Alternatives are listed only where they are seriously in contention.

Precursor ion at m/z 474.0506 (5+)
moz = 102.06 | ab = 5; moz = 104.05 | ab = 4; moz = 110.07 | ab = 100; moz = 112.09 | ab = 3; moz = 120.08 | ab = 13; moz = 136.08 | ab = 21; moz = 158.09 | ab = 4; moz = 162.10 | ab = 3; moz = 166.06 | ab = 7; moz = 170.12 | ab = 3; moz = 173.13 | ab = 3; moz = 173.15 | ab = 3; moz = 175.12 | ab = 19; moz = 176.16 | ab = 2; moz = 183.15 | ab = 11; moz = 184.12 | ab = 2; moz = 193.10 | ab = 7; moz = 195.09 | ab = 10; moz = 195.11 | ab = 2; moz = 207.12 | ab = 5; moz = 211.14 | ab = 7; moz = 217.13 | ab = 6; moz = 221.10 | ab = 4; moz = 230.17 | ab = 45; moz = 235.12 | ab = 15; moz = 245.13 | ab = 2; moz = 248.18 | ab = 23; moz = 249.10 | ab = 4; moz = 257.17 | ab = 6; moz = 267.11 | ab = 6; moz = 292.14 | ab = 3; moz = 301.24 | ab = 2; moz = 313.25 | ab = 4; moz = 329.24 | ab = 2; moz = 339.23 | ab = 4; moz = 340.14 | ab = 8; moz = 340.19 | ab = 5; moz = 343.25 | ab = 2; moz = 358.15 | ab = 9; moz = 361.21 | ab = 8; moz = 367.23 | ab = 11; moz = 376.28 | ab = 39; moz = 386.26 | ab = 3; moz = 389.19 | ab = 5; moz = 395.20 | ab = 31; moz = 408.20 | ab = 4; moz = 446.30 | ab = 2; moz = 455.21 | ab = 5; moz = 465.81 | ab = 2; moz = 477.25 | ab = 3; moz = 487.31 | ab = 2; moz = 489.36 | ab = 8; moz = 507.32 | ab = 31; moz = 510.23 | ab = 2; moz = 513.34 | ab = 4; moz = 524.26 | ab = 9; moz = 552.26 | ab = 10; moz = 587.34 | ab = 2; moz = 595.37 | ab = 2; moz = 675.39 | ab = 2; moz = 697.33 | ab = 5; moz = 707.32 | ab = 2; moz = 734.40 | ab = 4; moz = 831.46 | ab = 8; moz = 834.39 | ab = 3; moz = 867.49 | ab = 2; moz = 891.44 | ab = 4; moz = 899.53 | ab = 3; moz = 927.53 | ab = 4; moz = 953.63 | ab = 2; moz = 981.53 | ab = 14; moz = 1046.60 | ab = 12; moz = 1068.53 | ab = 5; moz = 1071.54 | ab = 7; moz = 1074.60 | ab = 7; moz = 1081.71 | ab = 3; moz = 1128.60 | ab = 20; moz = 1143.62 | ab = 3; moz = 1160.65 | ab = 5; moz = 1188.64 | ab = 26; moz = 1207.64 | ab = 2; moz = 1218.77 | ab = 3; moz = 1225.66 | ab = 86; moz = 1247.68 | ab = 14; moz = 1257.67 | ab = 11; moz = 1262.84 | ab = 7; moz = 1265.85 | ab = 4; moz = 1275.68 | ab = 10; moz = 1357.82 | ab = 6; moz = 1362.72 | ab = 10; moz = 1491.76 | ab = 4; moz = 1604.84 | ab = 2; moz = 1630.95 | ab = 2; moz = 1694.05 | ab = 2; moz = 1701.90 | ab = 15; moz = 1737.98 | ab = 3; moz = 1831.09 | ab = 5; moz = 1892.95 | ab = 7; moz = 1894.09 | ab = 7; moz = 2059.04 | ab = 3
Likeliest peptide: LPPHGYPLEHPFNK[+229.1629]DGYR
Assignment confidence: 0.99
Other contenders: nothing close
Calculated mass: 2365.2170 Da
Precursor mass error: -0.2 ppm
Intensity explained: 57%
Backbone bonds with an ion: 13 of 17
Source protein: Set1/Ash2 histone methyltransferase complex subunit ASH2 (ASH2L, Q9UBL3)
Species: Homo sapiens
Stretches of unproven order: L1-P2, H4-Y6, G16-Y17
Fragment assignments: 102.06 [immonium E]; 110.07 [immonium H]; 112.09 [immonium R-NH3]; 120.08 [immonium F]; 136.08 [immonium Y]; 158.09 [y1-NH3]; 175.12 [y1]; 183.15 [a2]; 195.09 [internal-HG]; 195.11 [internal-PP]; 207.12 [internal-PH-CO]; 211.14 [b2]; 217.13 [internal-PF-CO]; 230.17 [intact tag]; 235.12 [internal-PH]; 245.13 [internal-PF]; 249.10 [internal-EH-H2O]; 267.11 [internal-EH]; 292.14 [internal-PHG]; 340.19 [internal-PLE]; 358.15 [internal-HGY]; 389.19 [internal-PPHG]; 395.20 [y3]; 455.21 [internal-PHGY]; 477.25 [internal-PLEH]; 510.23 [y4]; 552.26 [internal-PPHGY]; 587.34 [internal-NK[+229.1629]D]; 734.40 [internal-FNK[+229.1629]D]; 831.46 [internal-PFNK[+229.1629]D]; 867.49 [y5]; 981.53 [y6]; 1128.60 [y7]; 1207.64 [y8-H2O]; 1225.66 [y8]; 1362.72 [y9]; 1491.76 [y10]; 1604.84 [y11]; 1701.90 [y12]; 2059.04 [y15]

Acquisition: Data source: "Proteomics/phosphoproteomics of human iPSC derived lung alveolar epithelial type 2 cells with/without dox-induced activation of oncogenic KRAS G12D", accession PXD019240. The sample was prepared from Homo sapiens. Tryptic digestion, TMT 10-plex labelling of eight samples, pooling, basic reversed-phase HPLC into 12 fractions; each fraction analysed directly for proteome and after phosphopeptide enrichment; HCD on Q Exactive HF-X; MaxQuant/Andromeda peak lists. Conditions of this sample: strain: iPSC line with NKX2-1 GFP and SFTPC tdTomato reporters; material: iPSC-derived alveolar epithelial type 2 cells; genotype: doxycycline-inducible KRAS G12D in AAVS1; extract: whole proteome; tmt mix: doxycycline vs vehicle. Digestion of the proteins employed trypsin. Instrument | Q Exactive HF-X. Charge deconvolution was applied to those fragments whose charge was readable.